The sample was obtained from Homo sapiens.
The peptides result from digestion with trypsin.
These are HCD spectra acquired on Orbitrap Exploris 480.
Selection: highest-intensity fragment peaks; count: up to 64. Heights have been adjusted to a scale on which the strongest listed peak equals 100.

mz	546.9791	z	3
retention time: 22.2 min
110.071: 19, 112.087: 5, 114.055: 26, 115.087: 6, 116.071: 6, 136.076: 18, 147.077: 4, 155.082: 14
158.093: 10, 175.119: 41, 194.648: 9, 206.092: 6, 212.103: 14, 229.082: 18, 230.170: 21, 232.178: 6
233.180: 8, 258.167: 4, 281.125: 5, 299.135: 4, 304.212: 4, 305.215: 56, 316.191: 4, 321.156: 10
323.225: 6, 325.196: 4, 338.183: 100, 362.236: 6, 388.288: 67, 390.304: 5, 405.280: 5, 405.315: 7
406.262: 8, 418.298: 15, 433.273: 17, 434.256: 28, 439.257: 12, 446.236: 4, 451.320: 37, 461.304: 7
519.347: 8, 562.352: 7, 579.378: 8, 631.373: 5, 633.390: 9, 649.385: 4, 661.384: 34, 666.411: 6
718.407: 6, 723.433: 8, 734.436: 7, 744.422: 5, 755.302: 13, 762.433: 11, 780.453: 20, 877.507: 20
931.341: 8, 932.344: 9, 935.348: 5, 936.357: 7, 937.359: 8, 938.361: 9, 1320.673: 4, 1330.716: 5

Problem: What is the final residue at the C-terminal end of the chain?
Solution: K, that is, lysine.

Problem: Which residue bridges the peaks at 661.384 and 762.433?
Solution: Difference 101.049, in line with threonine (T) (residue mass 101.048).

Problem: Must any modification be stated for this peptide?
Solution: Yes, modified as follows: acetylation on the N-terminus, a TMTpro tag on K3 and a TMTpro tag on K10.

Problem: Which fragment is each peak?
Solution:
- 114.06: b1
- 212.10: int. PGG
- 229.08: b2
- 299.14: int. PGGS
- 305.22: intact tag
- 325.20: y3-NH3++
- 439.26: y6++
- 451.32: y1
- 562.35: y2-NH3
- 579.38: y2
- 633.39: a3
- 649.39: y3-NH3
- 661.38: b3
- 666.41: y3
- 723.43: y4
- 734.44: a4
- 744.42: b4-H2O
- 762.43: b4
- 780.45: y5
- 877.51: y6

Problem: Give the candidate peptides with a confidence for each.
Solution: [Acetyl]-ADK[TMTpro]TPGGSQK[TMTpro]
P(correct): 99%
Not ruled out: none found